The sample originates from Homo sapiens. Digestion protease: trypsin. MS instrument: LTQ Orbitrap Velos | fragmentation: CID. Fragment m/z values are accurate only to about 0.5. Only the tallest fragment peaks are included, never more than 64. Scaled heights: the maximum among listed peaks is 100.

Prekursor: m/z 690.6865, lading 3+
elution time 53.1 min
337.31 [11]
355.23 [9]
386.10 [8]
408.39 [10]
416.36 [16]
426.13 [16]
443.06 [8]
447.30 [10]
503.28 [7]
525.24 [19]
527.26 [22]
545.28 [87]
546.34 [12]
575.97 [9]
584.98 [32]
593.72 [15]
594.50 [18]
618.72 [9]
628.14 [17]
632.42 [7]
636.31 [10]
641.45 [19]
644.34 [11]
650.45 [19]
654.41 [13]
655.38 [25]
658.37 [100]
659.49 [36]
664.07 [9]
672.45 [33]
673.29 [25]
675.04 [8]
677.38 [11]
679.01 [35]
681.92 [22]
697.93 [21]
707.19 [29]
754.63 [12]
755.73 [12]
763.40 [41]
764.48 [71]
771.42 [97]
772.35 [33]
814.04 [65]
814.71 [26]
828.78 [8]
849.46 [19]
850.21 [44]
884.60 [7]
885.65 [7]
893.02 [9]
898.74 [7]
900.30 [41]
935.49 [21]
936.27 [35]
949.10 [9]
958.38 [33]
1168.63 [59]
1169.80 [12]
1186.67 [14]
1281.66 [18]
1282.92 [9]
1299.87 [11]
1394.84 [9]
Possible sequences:
#1 EAATAVEQEKEILLEM[Oxidation]IH (very strong)
Mods: oxidation on M16; Molecular formula: C89H148N22O32S; Calculated monoisotopic mass: 2069.0351 Da; Error: +1.3 ppm; Intensity explained: 66%; Protein match: BAG family molecular chaperone regulator 2 (BAG2, O95816); Specificity: one end was not made by the enzyme; Residues whose order the peaks leave open: E1-A2, E9-E11, M16-I17
Fragment matches:
355.23: b4-18
416.36: y3
443.06: y7(2+)
525.24: b6-18
527.26: y4-18
545.28: y4
546.34: y4 13C
584.98: b11-18(2+)
593.72: b11(2+)
636.31: y10(2+)
644.34: a7
650.45: b12(2+)
654.41: b7-18
658.37: y5
659.49: y5 13C
672.45: b7
697.93: b13-18(2+)
707.19: b13(2+)
754.63: b14-18(2+)
763.40: b14(2+)
764.48: y12(2+)
771.42: y6
772.35: y6 13C
814.04: y13(2+)
849.46: y14(2+)
884.60: y7
900.30: y15(2+)
935.49: y16(2+)
949.10: b17-18(2+)
958.38: b17(2+)
1186.67: b11
1281.66: b12-18
1299.87: b12